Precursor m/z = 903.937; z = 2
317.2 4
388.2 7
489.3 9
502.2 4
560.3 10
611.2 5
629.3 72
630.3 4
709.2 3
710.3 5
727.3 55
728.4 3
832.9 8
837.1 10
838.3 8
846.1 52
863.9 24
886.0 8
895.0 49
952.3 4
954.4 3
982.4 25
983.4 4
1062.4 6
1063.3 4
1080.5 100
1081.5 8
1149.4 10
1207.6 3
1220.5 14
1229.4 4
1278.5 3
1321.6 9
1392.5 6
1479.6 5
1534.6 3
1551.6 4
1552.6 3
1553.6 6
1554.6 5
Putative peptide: [TMT6plex]-SATAS[Phospho]PQQPQAQQR
Reliability: 99%
Calculated mass: 1805.8624 Da
Matched intensity: 72%
Backbone bonds with an ion: 7 of 13
Order not fixed by the main ion series: S5-Q7, Q8-P9, A11-R14
Ions assigned: b1 at 317.2 | b2 at 388.2 | b3 at 489.3 | y4 at 502.2 | b4 at 560.3 | b5-H3PO4 at 629.3 | y5 at 630.3 | b5-H2O at 709.2 | y6 or b5 at 727.3 | prec-H2O++ at 895.0 | b7 at 952.3 | b8-H3PO4 at 982.4 | b8-H2O at 1062.4 | b8-H2O iso1 at 1063.3 | y9 or b8 at 1080.5 | y10-H3PO4 at 1149.4 | b10-H3PO4 at 1207.6 | y11-H3PO4 at 1220.5 | y10-H2O at 1229.4 | b11-H3PO4 at 1278.5 | y12-H3PO4 at 1321.6 | y13-H3PO4 at 1392.5 | b13-H3PO4 at 1534.6

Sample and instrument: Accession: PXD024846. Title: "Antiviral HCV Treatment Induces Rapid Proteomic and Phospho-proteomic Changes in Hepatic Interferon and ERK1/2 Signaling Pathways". Sample from Homo sapiens. Recorded for this sample: material: liver biopsy; clinical group: chronic hepatitis C virus infection; treatment: before and after direct-acting antiviral therapy mixed in TMT plex. Acquisition instrument: Orbitrap Fusion. Fragment m/z values are accurate only to about 0.5.